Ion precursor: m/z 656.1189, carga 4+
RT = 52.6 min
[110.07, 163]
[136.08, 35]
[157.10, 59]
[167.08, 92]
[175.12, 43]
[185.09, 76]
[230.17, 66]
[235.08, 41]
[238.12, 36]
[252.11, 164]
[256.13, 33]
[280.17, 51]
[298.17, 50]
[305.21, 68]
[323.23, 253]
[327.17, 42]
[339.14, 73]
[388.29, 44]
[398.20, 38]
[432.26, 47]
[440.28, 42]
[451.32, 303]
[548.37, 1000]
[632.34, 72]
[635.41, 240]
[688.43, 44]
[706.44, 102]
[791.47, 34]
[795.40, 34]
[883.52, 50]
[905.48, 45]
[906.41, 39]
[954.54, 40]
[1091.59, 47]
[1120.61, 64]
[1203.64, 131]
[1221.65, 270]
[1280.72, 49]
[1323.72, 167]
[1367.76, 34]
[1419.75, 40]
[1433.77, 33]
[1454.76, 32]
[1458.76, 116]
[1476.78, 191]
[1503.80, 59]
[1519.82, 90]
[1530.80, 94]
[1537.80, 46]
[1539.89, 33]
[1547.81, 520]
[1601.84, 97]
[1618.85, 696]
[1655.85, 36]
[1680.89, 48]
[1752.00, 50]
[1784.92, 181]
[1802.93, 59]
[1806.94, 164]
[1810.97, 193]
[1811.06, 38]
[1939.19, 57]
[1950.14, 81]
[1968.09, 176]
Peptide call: [+304.2071]-NHSPSPPVTPTGAAPSLASPK[+304.2071] (confidence 99%)
Precursor error: -0.2 ppm
Intensity explained: 67%
Bonds covered: 11 of 20
Taxon: Rattus norvegicus
Stretches of unproven order: N1-V8, P10-T11, P15-S16
Peak identities:
110.07 → immonium H
157.10 → int SP-CO
167.08 → int SP-H2O
185.09 → int SP
238.12 → int PTG-H2O
256.13 → int PTG
280.17 → int PVT-H2O
298.17 → int PVT
305.21 → cleaved tag
327.17 → int PTGA
398.20 → int PTGAA
451.32 → y1
548.37 → y2
635.41 → y3
688.43 → y4-H2O
706.44 → y4
1120.61 → b8
1203.64 → b9-H2O
1221.65 → b9
1419.75 → b11
1458.76 → b12-H2O
1476.78 → b12
1519.82 → a13
1530.80 → b13-NH3
1547.81 → b13
1601.84 → b14-NH3
1618.85 → b14
1784.92 → b16-H2O
1802.93 → b16

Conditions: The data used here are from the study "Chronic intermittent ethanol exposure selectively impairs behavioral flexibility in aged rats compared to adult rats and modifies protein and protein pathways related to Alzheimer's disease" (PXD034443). The sample was prepared from Rattus norvegicus. Experimental condition: material: hippocampus; time: young adult (8 weeks old at start); tmt mix: ethanol gavage and water gavage rats; fraction: 7. enzyme=trypsin. The instrument in this experiment was Q Exactive HF.